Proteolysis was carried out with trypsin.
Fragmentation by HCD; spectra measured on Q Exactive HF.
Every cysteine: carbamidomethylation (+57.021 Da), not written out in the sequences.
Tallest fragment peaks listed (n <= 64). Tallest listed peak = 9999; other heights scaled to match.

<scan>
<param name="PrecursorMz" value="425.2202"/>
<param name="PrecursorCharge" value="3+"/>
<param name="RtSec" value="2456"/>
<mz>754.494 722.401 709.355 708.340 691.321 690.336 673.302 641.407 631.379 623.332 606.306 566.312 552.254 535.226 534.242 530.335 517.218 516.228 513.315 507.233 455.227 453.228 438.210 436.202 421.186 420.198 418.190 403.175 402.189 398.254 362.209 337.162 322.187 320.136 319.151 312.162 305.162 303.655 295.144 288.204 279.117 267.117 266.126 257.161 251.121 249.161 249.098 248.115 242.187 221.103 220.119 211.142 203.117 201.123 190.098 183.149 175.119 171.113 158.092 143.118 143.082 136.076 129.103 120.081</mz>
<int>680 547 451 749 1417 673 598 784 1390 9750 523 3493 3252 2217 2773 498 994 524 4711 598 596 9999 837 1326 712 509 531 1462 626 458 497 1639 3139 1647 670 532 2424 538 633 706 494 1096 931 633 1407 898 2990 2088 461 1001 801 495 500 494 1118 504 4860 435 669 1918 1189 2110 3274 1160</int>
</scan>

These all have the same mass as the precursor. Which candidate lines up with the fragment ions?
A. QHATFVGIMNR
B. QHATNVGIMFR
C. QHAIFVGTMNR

QHATNVGIMFR, candidate B. Matched b and y ions: 5 for A, 11 for B and 4 for C.

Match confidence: very strong, 99%
Marked peaks: 175.119 [y(1) +R] | 322.187 [y(2) +F] | 453.228 [y(3) +M] | 566.312 [y(4) +I] | 623.332 [y(5) +G] | 722.401 [y(6) +V] | 266.126 [b(2) +QH] | 337.162 [b(3) +A] | 438.210 [b(4) +T] | 552.254 [b(5) +N] | 708.340 [b(7) +VG] | 158.092 [y(1)-NH3] | 305.162 [y(2)-NH3] | 436.202 [y(3)-NH3] | 606.306 [y(5)-NH3] | 303.655 [y(5)-NH3^2] | 248.115 [b(2)-H2O] | 249.098 [b(2)-NH3] | 319.151 [b(3)-H2O] | 320.136 [b(3)-NH3] | 420.198 [b(4)-H2O] | 421.186 [b(4)-NH3] | 534.242 [b(5)-H2O] | 535.226 [b(5)-NH3] | 690.336 [b(7)-H2O] | 691.321 [b(7)-NH3] | 143.118 [int GI-CO] | 171.113 [int GI] | 251.121 [int MF-CO] | 279.117 [int MF] | 120.081 [Imm-F]